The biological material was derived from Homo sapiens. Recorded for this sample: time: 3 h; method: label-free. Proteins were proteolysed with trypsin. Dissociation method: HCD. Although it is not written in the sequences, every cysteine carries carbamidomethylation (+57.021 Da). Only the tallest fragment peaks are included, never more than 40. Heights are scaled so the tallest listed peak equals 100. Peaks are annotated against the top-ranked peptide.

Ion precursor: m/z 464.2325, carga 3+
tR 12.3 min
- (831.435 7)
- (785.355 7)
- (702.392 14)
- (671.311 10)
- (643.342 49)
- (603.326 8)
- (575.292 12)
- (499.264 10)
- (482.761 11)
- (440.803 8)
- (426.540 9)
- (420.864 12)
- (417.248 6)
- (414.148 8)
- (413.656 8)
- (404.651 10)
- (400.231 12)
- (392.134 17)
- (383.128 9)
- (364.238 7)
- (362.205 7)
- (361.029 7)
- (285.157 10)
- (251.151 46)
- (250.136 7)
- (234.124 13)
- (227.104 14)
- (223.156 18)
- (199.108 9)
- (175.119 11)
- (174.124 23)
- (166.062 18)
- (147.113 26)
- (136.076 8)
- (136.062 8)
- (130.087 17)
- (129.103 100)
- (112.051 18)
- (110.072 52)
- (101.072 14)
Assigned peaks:
- y_1, 147.113
- y_3, 362.205
- y_4, 499.264
- y_4^2, 250.136
- y_6, 671.311
- y_7, 785.355
- y_11^3, 426.540
- b_2, 251.151
- b_3, 364.238
- y_1-H2O, 129.103
- y_1-NH3, 130.087
- a_2, 223.156
- Imm-Q, 101.072
- Imm-H, 110.072
Call: LHLNQNGDHNTK
Confidence in the match: 0.99
PTMs: none
Calculated mass: 1389.6749 Da
Matched intensity: 50%
Cleavages seen: 8 of 11
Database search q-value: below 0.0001
Protein match: COMM domain-containing protein 2 (COMMD2, Q86X83)
Residues: 152-163
Organism: Homo sapiens
Measured neutral mass: 1389.676 Da
Order not fixed by the main ion series: N4-Q5, G7-D8, N10-T11